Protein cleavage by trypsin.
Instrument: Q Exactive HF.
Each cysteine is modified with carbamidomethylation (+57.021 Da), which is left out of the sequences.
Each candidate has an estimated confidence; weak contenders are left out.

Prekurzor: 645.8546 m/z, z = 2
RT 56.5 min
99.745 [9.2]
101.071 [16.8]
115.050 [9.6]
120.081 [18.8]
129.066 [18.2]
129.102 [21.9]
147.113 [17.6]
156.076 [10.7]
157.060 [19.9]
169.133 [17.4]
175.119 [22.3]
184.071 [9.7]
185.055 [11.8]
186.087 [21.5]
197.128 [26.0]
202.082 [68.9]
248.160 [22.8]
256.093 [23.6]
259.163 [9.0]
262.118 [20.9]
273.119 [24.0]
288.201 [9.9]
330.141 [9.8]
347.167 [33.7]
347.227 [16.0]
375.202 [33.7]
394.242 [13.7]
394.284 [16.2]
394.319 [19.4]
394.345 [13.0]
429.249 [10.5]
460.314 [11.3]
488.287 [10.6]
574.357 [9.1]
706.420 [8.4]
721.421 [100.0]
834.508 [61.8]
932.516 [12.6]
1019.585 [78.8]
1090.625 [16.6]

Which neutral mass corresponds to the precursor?
Mass (neutral) 1289.695 Da, computed as (m/z − 1.00728) × 2.

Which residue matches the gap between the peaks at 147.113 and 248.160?
Observed difference: 101.047. Matching residue: threonine (T). Residue mass: 101.048.

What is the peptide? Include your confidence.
{"NSTFGPINLVTK": 0.99}

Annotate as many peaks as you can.
120.081 (imm(F)), 129.102 (y1-H2O+), 147.113 (y1+), 184.071 (b2-H2O+), 185.055 (b2-NH3+), 202.082 (b2+), 248.160 (y2+), 347.227 (y3+), 460.314 (y4+), 574.357 (y5+)